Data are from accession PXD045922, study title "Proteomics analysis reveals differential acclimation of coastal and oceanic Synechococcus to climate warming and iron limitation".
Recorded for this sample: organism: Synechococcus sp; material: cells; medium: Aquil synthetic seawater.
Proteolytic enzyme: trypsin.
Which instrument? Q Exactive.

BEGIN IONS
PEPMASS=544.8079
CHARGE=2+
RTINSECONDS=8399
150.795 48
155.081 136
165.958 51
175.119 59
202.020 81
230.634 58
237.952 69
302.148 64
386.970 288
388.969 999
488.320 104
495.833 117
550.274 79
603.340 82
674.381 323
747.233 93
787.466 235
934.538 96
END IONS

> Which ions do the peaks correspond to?
b2: 155.081
y1: 175.119
b3: 302.148
y4: 488.320
y5: 603.340
y6: 674.381
y7: 787.466
y8: 934.538

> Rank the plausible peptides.
GPFIADSLLR
Match probability: 0.99

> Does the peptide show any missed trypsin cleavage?
Zero missed sites.